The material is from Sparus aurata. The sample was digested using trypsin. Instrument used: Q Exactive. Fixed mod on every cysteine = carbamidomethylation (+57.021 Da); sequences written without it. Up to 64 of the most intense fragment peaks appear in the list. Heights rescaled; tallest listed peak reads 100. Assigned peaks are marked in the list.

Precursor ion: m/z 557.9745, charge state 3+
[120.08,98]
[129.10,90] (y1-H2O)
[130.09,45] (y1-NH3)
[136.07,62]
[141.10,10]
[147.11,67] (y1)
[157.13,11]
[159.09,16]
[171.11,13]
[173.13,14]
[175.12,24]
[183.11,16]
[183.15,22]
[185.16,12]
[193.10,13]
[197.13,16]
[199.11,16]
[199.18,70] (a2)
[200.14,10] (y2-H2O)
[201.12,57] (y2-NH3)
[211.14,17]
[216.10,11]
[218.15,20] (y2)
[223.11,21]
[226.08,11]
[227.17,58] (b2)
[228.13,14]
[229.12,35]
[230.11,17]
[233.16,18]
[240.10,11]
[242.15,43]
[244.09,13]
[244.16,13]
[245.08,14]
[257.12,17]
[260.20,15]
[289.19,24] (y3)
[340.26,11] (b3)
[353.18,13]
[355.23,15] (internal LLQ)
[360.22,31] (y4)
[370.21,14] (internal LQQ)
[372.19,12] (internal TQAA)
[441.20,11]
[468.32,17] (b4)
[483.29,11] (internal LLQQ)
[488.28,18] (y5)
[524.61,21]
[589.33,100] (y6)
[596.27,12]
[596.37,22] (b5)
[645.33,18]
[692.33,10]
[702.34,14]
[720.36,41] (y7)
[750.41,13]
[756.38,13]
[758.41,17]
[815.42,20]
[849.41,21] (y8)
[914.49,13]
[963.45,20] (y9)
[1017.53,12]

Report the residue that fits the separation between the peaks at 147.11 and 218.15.
The spacing comes out at 71.04. That corresponds to alanine (A), residue mass 71.04.

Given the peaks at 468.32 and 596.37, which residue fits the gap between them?
The two peaks differ by 128.05; this matches glutamine (Q), residue mass 128.06.

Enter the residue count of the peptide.
The peptide has 15 residues.

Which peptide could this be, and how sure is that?
* LLLQQLNEMTQAAAK (99%)

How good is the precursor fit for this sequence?
-0.5 ppm, based on a calculated m/z of 557.9748.

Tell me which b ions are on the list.
b2, b3, b4 and b5.